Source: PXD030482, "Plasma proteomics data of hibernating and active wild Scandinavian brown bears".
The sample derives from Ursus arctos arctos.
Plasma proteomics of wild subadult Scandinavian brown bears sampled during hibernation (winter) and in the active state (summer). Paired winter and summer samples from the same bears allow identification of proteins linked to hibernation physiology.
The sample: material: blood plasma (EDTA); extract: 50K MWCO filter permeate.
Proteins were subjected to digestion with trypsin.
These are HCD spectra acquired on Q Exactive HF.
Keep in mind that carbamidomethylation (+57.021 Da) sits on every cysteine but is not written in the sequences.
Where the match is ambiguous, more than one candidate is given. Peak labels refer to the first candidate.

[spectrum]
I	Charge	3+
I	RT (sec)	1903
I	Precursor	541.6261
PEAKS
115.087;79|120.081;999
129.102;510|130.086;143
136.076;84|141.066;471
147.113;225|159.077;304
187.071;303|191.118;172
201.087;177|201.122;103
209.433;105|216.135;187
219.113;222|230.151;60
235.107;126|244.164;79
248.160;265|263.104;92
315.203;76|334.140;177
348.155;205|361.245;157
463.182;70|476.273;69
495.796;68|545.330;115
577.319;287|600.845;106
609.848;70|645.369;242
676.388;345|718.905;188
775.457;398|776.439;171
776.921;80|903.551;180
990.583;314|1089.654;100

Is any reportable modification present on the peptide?
Nope.

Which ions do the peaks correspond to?
* 120.081 = immonium F
* 129.102 = y1-H2O
* 775.457 = y7
* 676.388 = y6
* 990.583 = y9
* 159.077 = a2
* 187.071 = b2
* 577.319 = y5
* 248.160 = y2
* 645.369 = y12^2
* 147.113 = y1
* 219.113 = int(FA)
* 348.155 = int(FAE)
* 718.905 = y13^2
* 216.135 = int(SK)
* 903.551 = y8
* 334.140 = b3
* 201.087 = int(AE)
* 191.118 = int(FA-CO)
* 361.245 = y3
* 130.086 = y1-NH3
* 235.107 = int(DF-CO)
* 545.330 = y10^2
* 600.845 = y11-H2O^2
* 201.122 = int(VT)
* 1089.654 = y10
* 263.104 = int(DF)
* 315.203 = int(VSK)
* 463.182 = int(DFAE)
* 609.848 = y11^2
* 476.273 = y4
* 495.796 = y9^2
* 230.151 = y2-H2O

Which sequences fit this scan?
{"ADFAEVSKVVTDLTK": "confident"}

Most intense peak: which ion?
The peak at m/z 120.081 belongs to immonium F, i.e. the immonium ion of phenylalanine.

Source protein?
Albumin (ALB, A0A452QRW5, Ursus americanus), residues 247 to 261 (other genes whose proteins hold it: 1).

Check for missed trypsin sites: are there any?
Missed after K8; count 1.